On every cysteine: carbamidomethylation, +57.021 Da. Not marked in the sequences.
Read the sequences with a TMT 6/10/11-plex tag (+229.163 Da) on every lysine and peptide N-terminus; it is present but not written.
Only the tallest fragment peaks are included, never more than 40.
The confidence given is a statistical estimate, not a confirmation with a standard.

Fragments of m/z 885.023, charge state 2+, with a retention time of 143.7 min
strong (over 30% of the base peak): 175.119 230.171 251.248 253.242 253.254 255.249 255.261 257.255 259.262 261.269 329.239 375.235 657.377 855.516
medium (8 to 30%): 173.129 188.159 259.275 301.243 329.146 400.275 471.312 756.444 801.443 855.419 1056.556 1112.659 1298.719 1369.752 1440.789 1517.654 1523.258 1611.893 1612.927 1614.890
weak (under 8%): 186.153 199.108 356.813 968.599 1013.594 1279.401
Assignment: VAAADVVIPTIDTVR (99%)
PTMs: only the fixed ones
Backbone bonds with an ion: 9 of 14
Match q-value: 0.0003
Measured neutral mass: 1768.031 Da
What each peak is: 175.119 y1, 375.235 y3, 801.443 y7, 1013.594 y9, 1112.659 y10, 1298.719 y12, 1369.752 y13, 1440.789 y14, 329.239 b1, 400.275 b2, 471.312 b3, 657.377 b5, 756.444 b6, 855.516 b7, 968.599 b8, 301.243 a1, 329.146 int(AAAD), 230.171 cleaved tag

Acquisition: The material is from Mytilus galloprovincialis. Sample conditions: material: oocytes; multiplexed conditions: seawater control, DMSO 1.5 M, ethylene glycol 1.5 M, each cryoprotectant with flash freezing or monitored slow freezing; fraction: 4. Enzyme used for proteolysis: trypsin. The mass spectrometer was LTQ Orbitrap Elite.